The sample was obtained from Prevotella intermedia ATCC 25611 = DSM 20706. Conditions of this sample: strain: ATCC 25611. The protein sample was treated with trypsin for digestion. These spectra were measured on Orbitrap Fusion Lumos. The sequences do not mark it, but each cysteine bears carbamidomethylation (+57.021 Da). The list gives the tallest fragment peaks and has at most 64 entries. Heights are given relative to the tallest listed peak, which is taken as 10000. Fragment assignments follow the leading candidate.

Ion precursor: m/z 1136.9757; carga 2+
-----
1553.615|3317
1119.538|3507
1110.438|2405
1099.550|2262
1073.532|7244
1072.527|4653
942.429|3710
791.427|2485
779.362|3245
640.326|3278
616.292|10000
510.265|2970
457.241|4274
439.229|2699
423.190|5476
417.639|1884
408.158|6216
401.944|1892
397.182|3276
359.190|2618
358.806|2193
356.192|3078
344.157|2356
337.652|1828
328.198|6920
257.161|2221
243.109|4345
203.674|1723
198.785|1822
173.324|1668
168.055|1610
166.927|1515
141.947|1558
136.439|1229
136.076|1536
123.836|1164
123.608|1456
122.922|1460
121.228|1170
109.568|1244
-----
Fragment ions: 136.076 imm(Y) | 243.109 b4 | 328.198 a5 | 356.192 b5 | 359.190 y3-CH4SO | 423.190 y3 | 439.229 b6-H2O | 457.241 b6 | 510.265 b7-H2O | 779.362 y6 | 942.429 y7 | 1553.615 y13-CH4SO
Matches:
1. AGGGITAQSNDDDEYNEIM[+15.9949]EK: 90%
PTMs: oxidation on M19 | Monoisotopic mass: 2271.9438 Da | Protein's organism: Prevotella intermedia | Observed mass: 2271.937 Da | Order not shown by the fragments: A1-G4, A7-E14, N16-I18, M19-K21